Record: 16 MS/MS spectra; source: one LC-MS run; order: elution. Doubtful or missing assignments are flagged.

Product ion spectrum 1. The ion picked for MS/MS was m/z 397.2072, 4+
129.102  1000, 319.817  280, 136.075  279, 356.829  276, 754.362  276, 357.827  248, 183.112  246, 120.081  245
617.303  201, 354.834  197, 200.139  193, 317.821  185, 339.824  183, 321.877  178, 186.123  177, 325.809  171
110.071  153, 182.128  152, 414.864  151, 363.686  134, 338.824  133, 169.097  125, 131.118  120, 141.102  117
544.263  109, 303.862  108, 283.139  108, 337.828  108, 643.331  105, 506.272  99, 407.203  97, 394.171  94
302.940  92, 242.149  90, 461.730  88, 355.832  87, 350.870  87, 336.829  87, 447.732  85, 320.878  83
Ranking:
1. IQVYSRHPAENGKS: 60%
Peak labels: {"110.071": "imm. H", "136.075": "imm. Y", "242.149": "b2"}

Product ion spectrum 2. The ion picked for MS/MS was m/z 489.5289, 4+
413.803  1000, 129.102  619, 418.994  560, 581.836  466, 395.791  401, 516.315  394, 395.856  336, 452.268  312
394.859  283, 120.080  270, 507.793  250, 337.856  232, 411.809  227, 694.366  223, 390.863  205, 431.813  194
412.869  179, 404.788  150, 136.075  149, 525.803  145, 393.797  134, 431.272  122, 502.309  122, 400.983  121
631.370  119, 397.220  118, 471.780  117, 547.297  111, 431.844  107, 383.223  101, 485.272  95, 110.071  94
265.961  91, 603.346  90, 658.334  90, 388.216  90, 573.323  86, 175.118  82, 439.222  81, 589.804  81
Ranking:
1. FDRFKVMKAKKMRNR: 90%
Modified residues: none | Elemental formula: C86H147N29O19S2
Peak labels: {"120.080": "imm. F", "175.118": "y1", "388.216": "b6-18(2+)", "397.220": "b6(2+)", "452.268": "y7(2+)", "485.272": "precursor-17(4+)", "516.315": "y8(2+)", "547.297": "int(DRFK)", "573.323": "y9-17(2+)", "581.836": "y9(2+)", "603.346": "y14(3+)", "631.370": "y10(2+)", "694.366": "b5"}

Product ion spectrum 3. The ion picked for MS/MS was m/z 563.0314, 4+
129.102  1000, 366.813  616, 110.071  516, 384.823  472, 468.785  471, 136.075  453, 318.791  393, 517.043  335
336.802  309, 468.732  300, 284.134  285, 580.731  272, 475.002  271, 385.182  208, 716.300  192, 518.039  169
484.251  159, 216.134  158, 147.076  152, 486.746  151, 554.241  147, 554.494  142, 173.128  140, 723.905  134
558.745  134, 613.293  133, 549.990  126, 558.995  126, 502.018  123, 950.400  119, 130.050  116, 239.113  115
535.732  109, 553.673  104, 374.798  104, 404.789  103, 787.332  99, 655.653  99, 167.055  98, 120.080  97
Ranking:
1. LSKADYEKHKVYACEVTHQ: 90%
Modified residues: none | Elemental formula: C99H153N27O31S
Peak labels: {"110.071": "imm. H", "130.050": "y1-17", "136.075": "imm. Y", "147.076": "y1", "173.128": "a2", "284.134": "y2", "385.182": "y3", "484.251": "y4", "613.293": "y5", "716.300": "y6", "787.332": "y7", "950.400": "y8"}

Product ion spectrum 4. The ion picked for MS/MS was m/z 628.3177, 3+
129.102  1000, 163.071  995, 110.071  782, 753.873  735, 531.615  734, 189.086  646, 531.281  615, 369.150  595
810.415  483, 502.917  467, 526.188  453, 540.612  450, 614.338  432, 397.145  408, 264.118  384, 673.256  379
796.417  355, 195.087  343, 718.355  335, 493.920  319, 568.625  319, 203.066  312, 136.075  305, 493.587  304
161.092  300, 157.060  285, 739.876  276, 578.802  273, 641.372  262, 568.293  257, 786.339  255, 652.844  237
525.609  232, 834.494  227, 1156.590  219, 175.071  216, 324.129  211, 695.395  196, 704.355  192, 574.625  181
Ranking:
1. SDGHEFIVKREHALTSG: 99%
Modified residues: none | Elemental formula: C81H127N25O27
Peak labels: {"110.071": "imm. H", "163.071": "y2", "175.071": "a2", "203.066": "b2", "264.118": "y3", "324.129": "int(GHE)", "369.150": "a4", "397.145": "b4", "526.188": "b5", "673.256": "b6", "718.355": "b12(2+)", "753.873": "b13(2+)", "786.339": "b7", "810.415": "b14(2+)"}

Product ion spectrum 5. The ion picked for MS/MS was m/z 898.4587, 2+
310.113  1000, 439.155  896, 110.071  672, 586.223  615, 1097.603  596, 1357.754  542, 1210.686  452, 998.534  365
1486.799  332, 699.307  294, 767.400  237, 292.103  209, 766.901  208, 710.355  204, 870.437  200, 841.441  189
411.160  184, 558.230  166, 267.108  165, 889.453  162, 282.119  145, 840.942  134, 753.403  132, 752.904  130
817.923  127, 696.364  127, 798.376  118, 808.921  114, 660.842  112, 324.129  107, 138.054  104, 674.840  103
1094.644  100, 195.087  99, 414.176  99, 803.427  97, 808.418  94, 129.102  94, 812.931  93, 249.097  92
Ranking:
1. DGHEFIVKREHALTSG: 99%
Modified residues: none | Elemental formula: C78H122N24O25
Peak labels: {"110.071": "imm. H", "195.087": "int(GH)", "249.097": "int(HE-18)", "267.108": "int(HE)", "282.119": "a3", "292.103": "b3-18", "310.113": "b3", "324.129": "int(GHE)", "411.160": "a4", "414.176": "int(HEF)", "439.155": "b4", "558.230": "a5", "586.223": "b5", "674.840": "b11(2+)", "699.307": "b6", "710.355": "b12(2+)", "766.901": "b13(2+)", "767.400": "b13(2+) isotope", "798.376": "b7", "803.427": "y14-18(2+)", "808.418": "b14-18(2+)", "808.921": "b14-18(2+) isotope", "840.942": "y15(2+)", "841.441": "y15(2+) isotope", "870.437": "y8", "889.453": "precursor-18(2+)", "998.534": "y9", "1097.603": "y10", "1210.686": "y11", "1357.754": "y12", "1486.799": "y13"}

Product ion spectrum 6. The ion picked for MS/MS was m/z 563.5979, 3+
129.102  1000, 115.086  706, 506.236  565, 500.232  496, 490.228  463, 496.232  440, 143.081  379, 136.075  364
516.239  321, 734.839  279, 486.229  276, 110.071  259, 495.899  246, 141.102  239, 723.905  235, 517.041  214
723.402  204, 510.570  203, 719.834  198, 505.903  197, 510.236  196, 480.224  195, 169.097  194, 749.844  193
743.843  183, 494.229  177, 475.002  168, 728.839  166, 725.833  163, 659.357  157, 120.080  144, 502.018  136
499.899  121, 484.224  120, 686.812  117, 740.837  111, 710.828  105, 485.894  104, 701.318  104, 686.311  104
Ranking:
1. AAPAAPDGADPGEAPTPPS: 40%
2. TTTPSTQQNSTSHPTT: 10%
More than one sequence is compatible with the scan.
Peak labels, taking the likeliest candidate: {"115.086": "a2", "143.081": "b2", "516.239": "y17(3+)"}

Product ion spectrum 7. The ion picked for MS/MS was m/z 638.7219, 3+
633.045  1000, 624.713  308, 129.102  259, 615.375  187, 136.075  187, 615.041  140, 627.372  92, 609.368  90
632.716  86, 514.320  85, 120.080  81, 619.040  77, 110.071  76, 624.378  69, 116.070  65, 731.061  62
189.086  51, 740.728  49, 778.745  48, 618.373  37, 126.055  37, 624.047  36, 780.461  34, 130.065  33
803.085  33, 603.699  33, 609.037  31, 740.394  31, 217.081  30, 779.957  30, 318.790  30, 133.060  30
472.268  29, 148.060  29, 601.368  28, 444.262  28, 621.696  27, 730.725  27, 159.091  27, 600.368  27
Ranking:
1. KARRFVEQVARRLTLA: 60%
Peak labels: {"120.080": "imm. F", "444.262": "b7(2+)", "514.320": "y9(2+)", "632.716": "precursor-18(3+)", "633.045": "precursor-17(3+)", "779.957": "y13(2+)", "780.461": "y13(2+) isotope"}

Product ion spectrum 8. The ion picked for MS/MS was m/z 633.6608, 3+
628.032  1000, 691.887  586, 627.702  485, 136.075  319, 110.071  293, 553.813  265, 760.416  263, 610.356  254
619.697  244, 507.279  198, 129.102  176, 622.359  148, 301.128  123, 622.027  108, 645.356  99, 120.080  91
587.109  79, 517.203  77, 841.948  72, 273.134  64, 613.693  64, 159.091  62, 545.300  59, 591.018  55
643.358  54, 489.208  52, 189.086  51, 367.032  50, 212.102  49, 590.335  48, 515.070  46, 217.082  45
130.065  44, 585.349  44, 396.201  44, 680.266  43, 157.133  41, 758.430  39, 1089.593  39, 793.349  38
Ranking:
1. DTYHYLPFSLPHRRP: 90%
Modified residues: none | Elemental formula: C89H127N25O22
Peak labels: {"110.071": "imm. H", "120.080": "imm. F", "136.075": "imm. Y", "189.086": "a2", "217.082": "b2", "273.134": "int(YH-28)", "301.128": "int(YH)", "489.208": "a4", "507.279": "y12(3+)", "517.203": "b4", "545.300": "y9-17(2+)", "553.813": "y9(2+)", "610.356": "y10(2+)", "645.356": "y5-17", "680.266": "b5", "691.887": "y11(2+)", "760.416": "y12(2+)", "793.349": "b6", "841.948": "y13(2+)", "1089.593": "y9-17"}

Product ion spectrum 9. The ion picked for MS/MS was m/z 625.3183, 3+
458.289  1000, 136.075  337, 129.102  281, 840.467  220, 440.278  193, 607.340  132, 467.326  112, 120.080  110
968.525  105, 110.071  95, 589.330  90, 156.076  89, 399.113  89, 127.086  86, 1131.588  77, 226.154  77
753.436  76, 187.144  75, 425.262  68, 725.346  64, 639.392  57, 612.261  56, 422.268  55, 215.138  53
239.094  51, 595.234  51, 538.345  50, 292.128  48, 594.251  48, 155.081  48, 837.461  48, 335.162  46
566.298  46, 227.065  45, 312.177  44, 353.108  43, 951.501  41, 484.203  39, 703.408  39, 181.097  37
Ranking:
1. QDGDLTLYQSNTILRH: 99%
Modified residues: none | Elemental formula: C80H128N24O28
Peak labels: {"110.071": "imm. H", "136.075": "imm. Y", "156.076": "y1", "227.065": "b2-17", "312.177": "y2", "399.113": "b4-17", "425.262": "y3", "538.345": "y4", "566.298": "y9(2+)", "612.261": "b6-18", "639.392": "y5", "725.346": "b7-18", "753.436": "y6", "840.467": "y7", "951.501": "y8-17", "968.525": "y8", "1131.588": "y9"}

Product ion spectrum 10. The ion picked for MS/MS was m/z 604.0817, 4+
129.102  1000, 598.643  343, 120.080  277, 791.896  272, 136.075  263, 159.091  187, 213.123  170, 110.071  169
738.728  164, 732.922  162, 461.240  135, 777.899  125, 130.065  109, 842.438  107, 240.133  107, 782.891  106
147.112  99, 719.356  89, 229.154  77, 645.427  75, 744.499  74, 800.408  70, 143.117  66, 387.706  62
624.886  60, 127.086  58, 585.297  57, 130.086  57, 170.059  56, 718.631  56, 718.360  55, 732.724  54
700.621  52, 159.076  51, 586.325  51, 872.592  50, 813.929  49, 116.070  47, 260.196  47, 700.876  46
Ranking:
1. AKMREWFSETFQKVKEKLK: 90%
Modified residues: none | Elemental formula: C111H177N29O29S
Peak labels: {"120.080": "imm. F", "129.102": "y1-18", "130.086": "y1-17", "147.112": "y1", "159.091": "imm. W", "260.196": "y2", "586.325": "y18(4+)", "624.886": "y10(2+)", "645.427": "y5", "732.922": "y12(2+)", "738.728": "y17(3+)", "744.499": "y6", "872.592": "y7"}

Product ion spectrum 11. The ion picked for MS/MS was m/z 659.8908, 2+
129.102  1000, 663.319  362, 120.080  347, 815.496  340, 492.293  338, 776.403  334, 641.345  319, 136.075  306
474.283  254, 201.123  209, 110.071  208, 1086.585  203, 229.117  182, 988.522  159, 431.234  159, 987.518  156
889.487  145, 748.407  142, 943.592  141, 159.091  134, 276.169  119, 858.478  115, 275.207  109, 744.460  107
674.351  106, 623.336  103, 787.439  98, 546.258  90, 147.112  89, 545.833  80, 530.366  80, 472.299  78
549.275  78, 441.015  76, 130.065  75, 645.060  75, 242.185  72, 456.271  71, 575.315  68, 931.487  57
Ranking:
1. DLFKAVDAALKK: 99%
Modified residues: none | Elemental formula: C61H103N15O17
Peak labels: {"120.080": "imm. F", "129.102": "y1-18", "147.112": "y1", "201.123": "a2", "229.117": "b2", "275.207": "y2", "472.299": "y9(2+)", "530.366": "y5", "545.833": "y10(2+)", "575.315": "b5", "744.460": "y7", "815.496": "y8", "931.487": "b9", "943.592": "y9"}

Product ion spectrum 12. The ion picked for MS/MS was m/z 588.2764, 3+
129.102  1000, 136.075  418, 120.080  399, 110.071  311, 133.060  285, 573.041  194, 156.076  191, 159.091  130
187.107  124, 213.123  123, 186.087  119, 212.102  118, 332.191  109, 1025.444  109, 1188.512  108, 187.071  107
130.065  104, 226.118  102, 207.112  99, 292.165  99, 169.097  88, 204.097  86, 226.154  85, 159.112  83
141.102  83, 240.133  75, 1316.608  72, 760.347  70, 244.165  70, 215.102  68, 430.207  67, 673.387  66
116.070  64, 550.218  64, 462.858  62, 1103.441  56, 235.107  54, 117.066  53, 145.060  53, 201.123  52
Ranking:
1. GSVDFYRDWAAYKQG: 90%
Modified residues: none | Elemental formula: C81H111N21O24
Peak labels: {"117.066": "a2", "120.080": "imm. F", "136.075": "imm. Y", "145.060": "b2", "159.091": "imm. W", "186.087": "y2-18", "187.071": "y2-17", "204.097": "y2", "226.118": "b3-18", "332.191": "y3", "760.347": "y12(2+)"}

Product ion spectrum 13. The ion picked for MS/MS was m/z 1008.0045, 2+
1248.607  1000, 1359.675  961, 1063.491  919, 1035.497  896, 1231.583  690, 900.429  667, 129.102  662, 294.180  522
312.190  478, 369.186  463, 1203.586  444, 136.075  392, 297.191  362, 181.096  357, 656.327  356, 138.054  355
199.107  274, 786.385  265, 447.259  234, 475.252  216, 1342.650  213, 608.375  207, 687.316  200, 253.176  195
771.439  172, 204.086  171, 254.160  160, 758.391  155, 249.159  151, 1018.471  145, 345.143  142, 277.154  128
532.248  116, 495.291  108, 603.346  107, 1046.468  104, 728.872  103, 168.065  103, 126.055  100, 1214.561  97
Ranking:
1. RPDNGFVNYPAKPTLYY: 99%
Modified residues: none | Elemental formula: C95H135N23O26
Peak labels: {"136.075": "imm. Y", "181.096": "int(PT-18)", "199.107": "int(PT)", "249.159": "int(LY-28)", "254.160": "b2", "277.154": "int(LY)", "294.180": "int(PTL-18)", "297.191": "int(PAK)", "312.190": "int(PTL)", "345.143": "y2", "369.186": "b3", "475.252": "int(PTLY)", "495.291": "int(PAKPT)", "532.248": "b9(2+)", "608.375": "int(PAKPTL)", "656.327": "y5", "687.316": "b6", "728.872": "b13(2+)", "758.391": "a7", "786.385": "b7", "900.429": "b8", "1035.497": "a9", "1046.468": "b9-17", "1063.491": "b9", "1203.586": "a11", "1214.561": "b11-17", "1231.583": "b11", "1342.650": "b12-17", "1359.675": "b12"}

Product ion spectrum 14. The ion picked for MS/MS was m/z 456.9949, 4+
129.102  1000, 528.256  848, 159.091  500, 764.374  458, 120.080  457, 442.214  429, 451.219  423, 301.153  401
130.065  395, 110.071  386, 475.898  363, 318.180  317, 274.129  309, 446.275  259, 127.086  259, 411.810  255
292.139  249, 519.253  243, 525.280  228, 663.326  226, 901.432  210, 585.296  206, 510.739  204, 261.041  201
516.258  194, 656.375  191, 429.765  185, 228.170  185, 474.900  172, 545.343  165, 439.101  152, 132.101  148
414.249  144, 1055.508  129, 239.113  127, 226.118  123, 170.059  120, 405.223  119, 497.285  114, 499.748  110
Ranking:
1. GPHTFLRMDPQVKWL: 99%
Modified residues: none | Elemental formula: C85H129N23O20S
Peak labels: {"110.071": "imm. H", "120.080": "imm. F", "127.086": "a2", "132.101": "y1", "159.091": "imm. W", "226.118": "int(PQ)", "228.170": "int(VK)", "239.113": "int(HT)", "274.129": "b3-18", "292.139": "b3", "318.180": "y2", "405.223": "b7(2+)", "414.249": "int(VKW)", "446.275": "y3", "516.258": "int(LRMD)", "519.253": "b9-18(2+)", "528.256": "b9(2+)", "545.343": "y4", "656.375": "y5-17", "1055.508": "b9"}

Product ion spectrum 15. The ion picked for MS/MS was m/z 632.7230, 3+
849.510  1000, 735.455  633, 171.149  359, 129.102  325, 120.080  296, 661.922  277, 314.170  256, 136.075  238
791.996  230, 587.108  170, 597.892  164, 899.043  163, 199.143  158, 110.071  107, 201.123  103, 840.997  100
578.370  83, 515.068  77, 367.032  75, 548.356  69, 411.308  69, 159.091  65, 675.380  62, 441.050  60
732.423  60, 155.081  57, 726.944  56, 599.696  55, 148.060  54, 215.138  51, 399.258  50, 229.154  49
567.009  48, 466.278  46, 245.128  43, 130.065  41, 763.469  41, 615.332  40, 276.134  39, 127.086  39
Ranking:
1. VVDIFQVVKALRKARPG: 99%
Modified residues: none | Elemental formula: C87H150N26O21
Peak labels: {"120.080": "imm. F", "155.081": "y2-18", "171.149": "a2", "199.143": "b2", "276.134": "int(FQ)", "314.170": "b3", "399.258": "y7(2+)", "548.356": "y10(2+)", "597.892": "y11(2+)", "599.696": "y16(3+)", "661.922": "y12(2+)", "726.944": "y13-17(2+)", "735.455": "y13(2+)", "791.996": "y14(2+)", "840.997": "y15-17(2+)", "849.510": "y15(2+)", "899.043": "y16(2+)"}

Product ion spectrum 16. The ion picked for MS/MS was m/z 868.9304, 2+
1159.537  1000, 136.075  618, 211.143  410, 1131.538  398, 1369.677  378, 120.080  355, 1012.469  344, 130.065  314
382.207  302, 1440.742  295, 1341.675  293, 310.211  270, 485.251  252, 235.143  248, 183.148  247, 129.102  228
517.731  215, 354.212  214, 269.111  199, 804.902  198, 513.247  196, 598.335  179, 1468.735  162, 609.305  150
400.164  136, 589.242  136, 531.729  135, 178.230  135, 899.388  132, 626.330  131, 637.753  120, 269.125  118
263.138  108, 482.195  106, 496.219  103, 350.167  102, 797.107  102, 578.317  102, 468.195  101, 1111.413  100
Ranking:
1. DSEFRYTLFPIVYS: 90%
Modified residues: none | Elemental formula: C83H117N17O24
Peak labels: {"120.080": "imm. F", "136.075": "imm. Y", "269.111": "y2", "310.211": "int(PIV)", "350.167": "y3-18", "578.317": "y5", "899.388": "b7", "1012.469": "b8", "1131.538": "a9", "1159.537": "b9", "1341.675": "a11", "1369.677": "b11", "1440.742": "a12", "1468.735": "b12"}

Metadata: Taxonomy: Homo sapiens. HLA ligandomics of clear cell renal cell carcinoma tumors, paired non-tumor kidney tissue and benign tissues was used to find tumor-exclusive HLA-presented peptides. These were intersected with ccRCC-enriched pathway genes from transcriptomics to propose immunotherapy targets. The peptides were analyzed without enzymatic digestion. For these measurements the instrument was LTQ Orbitrap and fragmentation was done by HCD.